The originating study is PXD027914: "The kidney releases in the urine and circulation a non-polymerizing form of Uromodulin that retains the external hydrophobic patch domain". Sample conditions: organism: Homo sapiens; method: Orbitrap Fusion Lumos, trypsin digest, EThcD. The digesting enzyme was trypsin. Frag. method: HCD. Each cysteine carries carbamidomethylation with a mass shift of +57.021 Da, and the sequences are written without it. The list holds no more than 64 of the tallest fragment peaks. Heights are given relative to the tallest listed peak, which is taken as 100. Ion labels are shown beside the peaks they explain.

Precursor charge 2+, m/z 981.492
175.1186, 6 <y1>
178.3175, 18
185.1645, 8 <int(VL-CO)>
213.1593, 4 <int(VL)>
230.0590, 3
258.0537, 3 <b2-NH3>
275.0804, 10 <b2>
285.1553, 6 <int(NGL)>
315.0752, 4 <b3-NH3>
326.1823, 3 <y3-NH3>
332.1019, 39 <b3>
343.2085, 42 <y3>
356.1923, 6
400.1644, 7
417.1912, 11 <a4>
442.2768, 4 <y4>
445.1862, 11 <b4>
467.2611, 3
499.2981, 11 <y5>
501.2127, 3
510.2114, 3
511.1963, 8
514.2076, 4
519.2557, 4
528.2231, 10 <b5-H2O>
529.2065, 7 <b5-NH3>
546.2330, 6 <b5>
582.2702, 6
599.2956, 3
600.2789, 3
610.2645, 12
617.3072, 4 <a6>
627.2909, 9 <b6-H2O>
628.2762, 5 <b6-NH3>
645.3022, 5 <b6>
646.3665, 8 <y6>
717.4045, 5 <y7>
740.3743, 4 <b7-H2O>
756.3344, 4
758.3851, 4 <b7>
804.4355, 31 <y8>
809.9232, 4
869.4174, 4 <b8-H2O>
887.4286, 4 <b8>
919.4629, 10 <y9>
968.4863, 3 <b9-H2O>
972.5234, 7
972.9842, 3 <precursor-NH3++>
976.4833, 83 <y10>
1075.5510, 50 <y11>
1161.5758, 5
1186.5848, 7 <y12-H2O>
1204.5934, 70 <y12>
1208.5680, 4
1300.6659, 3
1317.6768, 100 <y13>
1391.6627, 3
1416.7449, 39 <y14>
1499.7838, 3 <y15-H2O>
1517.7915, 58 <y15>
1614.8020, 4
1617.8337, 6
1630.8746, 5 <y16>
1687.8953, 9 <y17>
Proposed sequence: CNGLTVLEVGDSAFGVPAR
Estimated confidence: 99%
Could also be: nothing close
Molecular formula: C84H136N24O28S; Monoisotopic mass: 1960.9677 Da; Bonds covered: 16 of 18; Precursor neutral mass: 1960.969 Da; Residues the ladder does not order: C1-N2, P17-A18